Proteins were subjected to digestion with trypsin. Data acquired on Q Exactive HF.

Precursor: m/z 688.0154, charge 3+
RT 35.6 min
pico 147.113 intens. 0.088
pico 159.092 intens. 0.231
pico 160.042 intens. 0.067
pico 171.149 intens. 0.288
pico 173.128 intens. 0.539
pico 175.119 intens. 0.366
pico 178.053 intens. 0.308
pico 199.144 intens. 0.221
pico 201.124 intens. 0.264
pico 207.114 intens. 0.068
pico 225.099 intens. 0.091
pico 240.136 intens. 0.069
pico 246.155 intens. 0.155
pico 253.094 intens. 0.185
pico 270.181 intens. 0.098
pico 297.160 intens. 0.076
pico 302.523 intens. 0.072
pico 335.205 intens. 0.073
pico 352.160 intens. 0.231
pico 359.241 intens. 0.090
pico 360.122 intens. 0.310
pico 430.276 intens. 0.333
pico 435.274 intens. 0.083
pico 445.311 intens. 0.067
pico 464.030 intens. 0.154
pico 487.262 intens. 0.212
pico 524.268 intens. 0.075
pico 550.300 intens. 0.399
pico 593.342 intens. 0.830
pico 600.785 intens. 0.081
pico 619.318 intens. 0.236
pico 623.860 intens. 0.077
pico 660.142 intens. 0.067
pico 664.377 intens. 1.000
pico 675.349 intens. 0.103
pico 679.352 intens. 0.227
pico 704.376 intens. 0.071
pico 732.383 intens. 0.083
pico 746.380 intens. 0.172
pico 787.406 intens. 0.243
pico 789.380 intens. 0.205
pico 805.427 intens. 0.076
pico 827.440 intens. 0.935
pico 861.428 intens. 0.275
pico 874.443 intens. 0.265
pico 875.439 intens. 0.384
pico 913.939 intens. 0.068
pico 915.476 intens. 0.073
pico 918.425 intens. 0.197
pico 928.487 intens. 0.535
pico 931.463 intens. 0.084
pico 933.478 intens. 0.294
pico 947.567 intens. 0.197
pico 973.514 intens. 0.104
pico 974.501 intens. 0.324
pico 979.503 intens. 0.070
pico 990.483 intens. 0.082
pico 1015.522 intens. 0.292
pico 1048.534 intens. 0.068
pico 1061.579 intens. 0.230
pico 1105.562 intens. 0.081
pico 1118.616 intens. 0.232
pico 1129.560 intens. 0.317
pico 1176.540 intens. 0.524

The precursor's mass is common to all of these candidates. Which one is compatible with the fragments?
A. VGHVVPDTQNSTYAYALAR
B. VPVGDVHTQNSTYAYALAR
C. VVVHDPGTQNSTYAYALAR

Candidate C, VVVHDPGTQNSTYAYALAR. Matching b and y ions: 14 for A, 14 for B and 17 for C.

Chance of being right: 99%
Identified fragments:
a2	171.149
y1	175.119
b2	199.144
HD-CO internal	225.099
y2	246.155
HD internal	253.094
VHD internal	352.160
y3	359.241
y4	430.276
b4	435.274
b10²⁺	524.268
b5	550.300
y5	593.342
y6	664.377
b7	704.376
b8-H2O	787.406
b8	805.427
y7	827.440
b9-H2O	915.476
y8	928.487
b9	933.478
y9	1015.522
y10	1129.560